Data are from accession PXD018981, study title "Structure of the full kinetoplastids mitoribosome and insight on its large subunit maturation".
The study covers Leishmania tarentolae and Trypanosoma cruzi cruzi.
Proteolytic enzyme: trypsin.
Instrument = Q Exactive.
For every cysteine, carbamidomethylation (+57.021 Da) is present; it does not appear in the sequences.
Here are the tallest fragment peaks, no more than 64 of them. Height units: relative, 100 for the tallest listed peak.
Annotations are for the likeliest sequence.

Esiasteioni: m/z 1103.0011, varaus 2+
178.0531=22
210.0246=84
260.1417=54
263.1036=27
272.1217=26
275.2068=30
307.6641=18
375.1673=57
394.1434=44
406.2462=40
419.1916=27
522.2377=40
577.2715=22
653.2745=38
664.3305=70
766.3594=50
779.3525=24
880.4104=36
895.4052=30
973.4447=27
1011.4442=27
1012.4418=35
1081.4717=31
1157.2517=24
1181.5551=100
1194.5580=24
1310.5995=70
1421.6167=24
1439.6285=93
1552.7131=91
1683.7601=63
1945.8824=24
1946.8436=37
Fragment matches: {"y2 +KK": 275.2068, "y3 +M": 406.2462, "y5 +EE": 664.3305, "y6 +D": 779.3525, "y7 +T": 880.4104, "y8 +M": 1011.4442, "y10 +GI": 1181.5551, "y11 +E": 1310.5995, "y12 +E": 1439.6285, "y13 +L": 1552.7131, "y14 +M": 1683.7601, "y16 +DF": 1945.8824, "y16++": 973.4447, "b2 +MK": 260.1417, "b3 +D": 375.1673, "b4 +F": 522.2377, "b5 +M": 653.2745, "b6 +L": 766.3594, "b7 +E": 895.4052, "b9 +EG": 1081.4717, "b10 +I": 1194.5580, "y12-H2O": 1421.6167, "internal DF": 263.1036, "internal DFM": 394.1434}
Peptide candidates:
1) MKDFMLEEGIMTDEEMKK, probability 0.99
Modifications: none | Intensity explained: 79% | Cleavages seen: 14 of 17 | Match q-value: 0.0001